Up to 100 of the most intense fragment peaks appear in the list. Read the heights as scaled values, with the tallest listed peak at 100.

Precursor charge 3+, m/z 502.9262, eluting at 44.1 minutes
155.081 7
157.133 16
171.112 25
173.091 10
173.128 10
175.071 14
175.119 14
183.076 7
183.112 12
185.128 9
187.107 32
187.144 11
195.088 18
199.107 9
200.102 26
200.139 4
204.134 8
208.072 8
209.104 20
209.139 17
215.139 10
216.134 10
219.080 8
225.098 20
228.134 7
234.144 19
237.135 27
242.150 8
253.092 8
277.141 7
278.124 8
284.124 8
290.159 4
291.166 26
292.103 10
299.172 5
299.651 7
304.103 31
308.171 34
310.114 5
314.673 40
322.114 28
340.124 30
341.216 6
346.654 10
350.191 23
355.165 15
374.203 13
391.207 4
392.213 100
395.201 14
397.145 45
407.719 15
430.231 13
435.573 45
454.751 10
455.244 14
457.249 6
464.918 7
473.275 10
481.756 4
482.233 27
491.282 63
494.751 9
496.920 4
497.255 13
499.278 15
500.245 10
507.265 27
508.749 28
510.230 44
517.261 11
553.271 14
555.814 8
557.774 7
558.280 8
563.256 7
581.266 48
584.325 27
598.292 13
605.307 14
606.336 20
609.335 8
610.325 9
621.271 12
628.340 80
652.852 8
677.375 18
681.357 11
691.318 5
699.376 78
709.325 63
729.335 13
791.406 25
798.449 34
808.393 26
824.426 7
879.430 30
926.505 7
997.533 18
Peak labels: 234.144 (y2), 291.166 (y3), 392.213 (y4), 491.282 (y5), 628.340 (y6), 314.673 (y6++), 699.376 (y7), 350.191 (y7++), 798.449 (y8), 926.505 (y9), 997.533 (y10), 499.278 (y10++), 555.814 (y11++), 584.325 (y12++), 652.852 (y13++), 435.573 (y13+++), 340.124 (b3), 397.145 (b4), 510.230 (b5), 581.266 (b6), 709.325 (b7), 355.165 (b7++), 808.393 (b8), 879.430 (b9), 508.749 (b10++), 558.280 (b11++), 216.134 (y2-H2O), 374.203 (y4-H2O), 473.275 (y5-H2O), 610.325 (y6-H2O), 454.751 (y9-H2O++), 455.244 (y9-NH3++), 322.114 (b3-H2O), 563.256 (b6-H2O), 691.318 (b7-H2O), 346.654 (b7-NH3++), 175.071 (a2), 482.233 (a5), 553.271 (a6), 496.920 (prec-H2O+++), 497.255 (prec-NH3+++), 157.133 (int IA-CO), 171.112 (int GI), 185.128 (int IA), 195.088 (int HG), 200.102 (int AQ), 200.139 (int QV-CO), 209.104 (int AH), 209.139 (int HV-CO), 225.098 (int SH), 228.134 (int QV), 237.135 (int HV), 242.150 (int GIA), 299.172 (int AQV), 308.171 (int HGI), 395.201 (int SHGI)
Proposed peptide: DSHGIAQVAHVTGSK
How sure: 99%
Modified residues: none | Chemical formula: C63H103N21O22 | Calculated monoisotopic mass: 1505.7587 Da | Precursor mass error: -1.2 ppm | Share of listed intensity explained: 73% | Bonds covered: 12 of 14 | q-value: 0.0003 | Neutral mass: 1505.757 Da

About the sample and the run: Digest: trypsin. The instrument in this experiment was Orbitrap Fusion.